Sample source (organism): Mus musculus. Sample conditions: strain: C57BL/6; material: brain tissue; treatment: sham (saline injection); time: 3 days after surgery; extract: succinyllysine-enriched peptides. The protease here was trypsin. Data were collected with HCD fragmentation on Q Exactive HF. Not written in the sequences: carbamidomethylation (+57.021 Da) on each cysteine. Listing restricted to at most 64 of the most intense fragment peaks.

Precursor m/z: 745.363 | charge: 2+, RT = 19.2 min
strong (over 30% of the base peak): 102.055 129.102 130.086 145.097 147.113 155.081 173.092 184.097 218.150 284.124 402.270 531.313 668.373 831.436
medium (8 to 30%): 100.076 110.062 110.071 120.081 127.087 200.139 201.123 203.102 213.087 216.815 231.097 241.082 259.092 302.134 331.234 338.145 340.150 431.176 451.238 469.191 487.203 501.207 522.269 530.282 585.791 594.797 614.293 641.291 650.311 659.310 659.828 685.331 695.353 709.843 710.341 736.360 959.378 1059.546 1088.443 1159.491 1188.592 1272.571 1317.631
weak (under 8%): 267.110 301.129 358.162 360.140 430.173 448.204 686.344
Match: ATEEK(succ)YHEALAK
Assignment confidence: probable, 90%
Alternative assignments: none
Modifications: succinylation on K5; Monoisotopic mass: 1488.7096 Da; Explained intensity: 81%; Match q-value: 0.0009; Protein match: Superoxide dismutase [Mn], mitochondrial (Sod2, P09671); Organism: Mus musculus; Measured neutral mass: 1488.711 Da; Stretches of unproven order: none
Fragment annotation: 102.06 -> immonium E; 110.07 -> immonium H; 129.10 -> y_1-H2O; 130.09 -> y_1-NH3; 145.10 -> a_2; 147.11 -> y_1; 155.08 -> b_2-H2O; 173.09 -> b_2; 200.14 -> y_2-H2O; 201.12 -> y_2-NH3; 203.10 -> int. TE-CO; 213.09 -> int. TE-H2O; 218.15 -> y_2; 231.10 -> int. TE; 241.08 -> int. EE-H2O; 259.09 -> int. EE; 267.11 -> int. HE; 284.12 -> b_3-H2O; 301.13 -> int. YH; 302.13 -> b_3; 331.23 -> y_3; 338.15 -> int. HEA; 340.15 -> int. EK(succ)-H2O; 358.16 -> int. EK(succ); 360.14 -> int. TEE; 402.27 -> y_4; 430.17 -> int. YHE; 431.18 -> b_4; 469.19 -> int. EEK(succ)-H2O; 487.20 -> int. EEK(succ); 501.21 -> int. YHEA; 530.28 -> y_8²⁺; 531.31 -> y_5; 585.79 -> y_9-H2O²⁺; 594.80 -> y_9²⁺; 650.31 -> y_10-H2O²⁺; 668.37 -> y_6; 709.84 -> y_11²⁺; 710.34 -> y_11²⁺ M+1; 736.36 -> parent-H2O²⁺; 831.44 -> y_7; 1059.55 -> y_8; 1088.44 -> b_8; 1159.49 -> b_9; 1188.59 -> y_9; 1272.57 -> b_10; 1317.63 -> y_10